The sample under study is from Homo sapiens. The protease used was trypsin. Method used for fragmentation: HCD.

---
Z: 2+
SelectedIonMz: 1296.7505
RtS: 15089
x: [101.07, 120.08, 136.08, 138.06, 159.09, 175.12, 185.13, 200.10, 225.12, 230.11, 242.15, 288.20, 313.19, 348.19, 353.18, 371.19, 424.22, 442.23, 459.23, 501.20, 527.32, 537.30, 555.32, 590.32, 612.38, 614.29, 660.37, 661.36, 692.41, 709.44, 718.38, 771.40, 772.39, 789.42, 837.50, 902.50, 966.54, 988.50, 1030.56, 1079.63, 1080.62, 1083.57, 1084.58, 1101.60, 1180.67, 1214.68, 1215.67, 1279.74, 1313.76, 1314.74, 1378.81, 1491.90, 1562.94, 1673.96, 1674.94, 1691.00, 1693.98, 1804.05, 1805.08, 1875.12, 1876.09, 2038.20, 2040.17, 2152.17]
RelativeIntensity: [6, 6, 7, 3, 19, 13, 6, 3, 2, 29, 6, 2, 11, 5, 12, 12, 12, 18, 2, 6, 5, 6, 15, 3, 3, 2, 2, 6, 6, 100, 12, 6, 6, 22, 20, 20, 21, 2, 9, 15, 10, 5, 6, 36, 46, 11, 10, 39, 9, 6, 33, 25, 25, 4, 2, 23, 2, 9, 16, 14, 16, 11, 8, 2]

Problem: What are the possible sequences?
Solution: ELQALYALQALVVTLEQPPNLLR (confidence 0.99)

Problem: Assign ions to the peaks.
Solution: 175.12 y1+, 288.20 y2+, 612.38 y5+, 709.44 y6+, 837.50 y7+, 966.54 y8+, 1079.63 y9+, 1180.67 y10+, 1279.74 y11+, 1378.81 y12+, 1491.90 y13+, 1562.94 y14+, 1691.00 y15+, 1875.12 y17+, 2038.20 y18+, 371.19 b3+, 442.23 b4+, 555.32 b5+, 718.38 b6+, 789.42 b7+, 902.50 b8+, 1030.56 b9+, 1101.60 b10+, 1214.68 b11+, 1313.76 b12+, 692.41 y6-NH3+, 1673.96 y15-NH3+, 225.12 b2-H2O+, 353.18 b3-H2O+, 424.22 b4-H2O+, 537.30 b5-H2O+, 771.40 b7-H2O+, 772.39 b7-NH3+, 1083.57 b10-H2O+, 1084.58 b10-NH3+, 527.32 a5+, 185.13 internal AL, 200.10 internal QA, 242.15 internal LQ, 313.19 internal LQA, 348.19 internal ALY, 101.07 imm(Q), 136.08 imm(Y)

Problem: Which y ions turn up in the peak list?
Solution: y1, y2, y5, y6, y7, y8, y9, y10, y11, y12, y13, y14, y15, y17 and y18.